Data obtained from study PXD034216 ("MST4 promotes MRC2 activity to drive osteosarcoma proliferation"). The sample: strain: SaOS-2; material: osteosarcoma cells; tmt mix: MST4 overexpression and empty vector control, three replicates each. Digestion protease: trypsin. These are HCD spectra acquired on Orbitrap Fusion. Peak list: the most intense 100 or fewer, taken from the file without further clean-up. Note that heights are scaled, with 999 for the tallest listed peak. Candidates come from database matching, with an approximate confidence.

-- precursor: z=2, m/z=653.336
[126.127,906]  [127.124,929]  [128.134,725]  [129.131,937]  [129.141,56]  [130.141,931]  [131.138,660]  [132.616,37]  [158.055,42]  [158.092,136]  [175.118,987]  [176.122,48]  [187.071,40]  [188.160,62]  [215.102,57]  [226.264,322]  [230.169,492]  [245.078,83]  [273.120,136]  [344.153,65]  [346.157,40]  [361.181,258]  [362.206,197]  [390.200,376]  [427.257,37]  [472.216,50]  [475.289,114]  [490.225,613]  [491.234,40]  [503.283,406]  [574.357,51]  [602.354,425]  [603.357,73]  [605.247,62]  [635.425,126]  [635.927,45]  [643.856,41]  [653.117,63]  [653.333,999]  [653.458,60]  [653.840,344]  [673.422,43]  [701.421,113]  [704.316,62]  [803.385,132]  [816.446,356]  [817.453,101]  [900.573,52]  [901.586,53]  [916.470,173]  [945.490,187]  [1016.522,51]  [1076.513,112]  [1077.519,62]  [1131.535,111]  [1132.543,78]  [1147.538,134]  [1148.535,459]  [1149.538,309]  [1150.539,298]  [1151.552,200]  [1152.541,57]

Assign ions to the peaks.
175.118 [y1], 361.181 [y3], 490.225 [y4], 605.247 [y5], 704.316 [y6], 803.385 [y7], 916.470 [y8], 390.200 [b1], 503.283 [b2], 602.354 [b3], 701.421 [b4], 816.446 [b5], 945.490 [b6], 1016.522 [b7], 1131.535 [b8], 158.092 [y1-NH3], 273.120 [y2-NH3], 344.153 [y3-NH3], 472.216 [y4-H2O], 362.206 [a1], 475.289 [a2], 574.357 [a3], 673.422 [a4], 653.333 [prec^2], 187.071 [internal-AD], 215.102 [internal-VD], 245.078 [internal-DE], 230.169 [cleaved tag], 126.127 [reporter ion], 127.124 [reporter ion], 128.134 [reporter ion], 129.131 [reporter ion], 129.141 [reporter ion], 130.141 [reporter ion], 131.138 [reporter ion], 176.122 [y1 iso1], 603.357 [b3 iso1], 653.840 [prec^2 iso1], 817.453 [b5 iso1], 1132.543 [b8 iso1]

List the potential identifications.
[TMT6plex]-C[Carbamidomethyl]LVVDEADR (0.99)

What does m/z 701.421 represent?
The signal at m/z 701.421 is annotated b4: the first 4 residues (CLVV), charge 1+.

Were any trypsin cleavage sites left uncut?
There are none.

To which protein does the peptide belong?
ATP-dependent RNA helicase DDX24 (DDX24, Q9GZR7), residues 467 to 475.

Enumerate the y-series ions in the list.
y1, y3, y4, y5, y6, y7 and y8.